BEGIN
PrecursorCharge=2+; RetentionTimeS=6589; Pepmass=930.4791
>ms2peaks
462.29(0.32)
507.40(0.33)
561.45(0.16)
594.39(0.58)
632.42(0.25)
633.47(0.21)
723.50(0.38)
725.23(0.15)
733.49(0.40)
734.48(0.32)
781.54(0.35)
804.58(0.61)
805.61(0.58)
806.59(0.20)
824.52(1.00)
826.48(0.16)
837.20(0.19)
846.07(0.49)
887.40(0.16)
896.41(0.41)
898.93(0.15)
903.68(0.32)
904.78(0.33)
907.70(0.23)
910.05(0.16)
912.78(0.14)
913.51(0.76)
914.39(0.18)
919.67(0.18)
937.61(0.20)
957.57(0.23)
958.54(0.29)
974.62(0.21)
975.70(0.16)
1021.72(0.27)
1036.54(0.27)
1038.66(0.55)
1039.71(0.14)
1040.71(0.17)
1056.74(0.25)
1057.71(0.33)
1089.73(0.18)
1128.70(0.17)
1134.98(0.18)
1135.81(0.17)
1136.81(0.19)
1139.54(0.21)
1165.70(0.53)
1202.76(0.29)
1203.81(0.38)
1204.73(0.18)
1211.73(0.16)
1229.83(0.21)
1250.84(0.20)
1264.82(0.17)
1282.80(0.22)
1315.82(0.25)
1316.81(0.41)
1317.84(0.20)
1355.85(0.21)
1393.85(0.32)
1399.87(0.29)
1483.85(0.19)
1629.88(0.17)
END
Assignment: (cam)-STDALLNNAVATAVETGR
Match confidence: low, 55%
Other candidates: STD(cam)ALLNNAVATAVETGR [very low, 5%]; another sequence or form [low, 40%]
These differ only in where the modification sits.
Neutral mass: 1858.944 Da
Annotated peaks (first sequence):
462.29 y4
561.45 y5
632.42 y6
733.49 y7
804.58 y8
903.68 y9
974.62 y10
1202.76 y12
1315.82 y13
957.57 b9
1056.74 b10
1038.66 b10-H2O
1211.73 b12-NH3
1282.80 b13-NH3
975.70 y10 13C
1039.71 b10-H2O 13C

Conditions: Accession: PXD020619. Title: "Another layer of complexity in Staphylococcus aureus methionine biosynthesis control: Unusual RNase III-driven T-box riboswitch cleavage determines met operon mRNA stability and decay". Source organism: Staphylococcus aureus subsp. aureus str. Newman. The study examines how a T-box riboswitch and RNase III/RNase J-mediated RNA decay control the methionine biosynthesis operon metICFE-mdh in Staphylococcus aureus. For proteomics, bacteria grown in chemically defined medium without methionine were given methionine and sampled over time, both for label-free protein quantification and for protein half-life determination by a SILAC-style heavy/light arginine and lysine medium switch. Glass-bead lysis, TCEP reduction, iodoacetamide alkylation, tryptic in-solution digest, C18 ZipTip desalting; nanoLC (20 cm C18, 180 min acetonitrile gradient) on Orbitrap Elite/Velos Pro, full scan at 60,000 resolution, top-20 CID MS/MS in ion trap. The peptides result from digestion with trypsin. Ions fragmented via CID. Expect fragment mass errors of up to 0.5 m/z.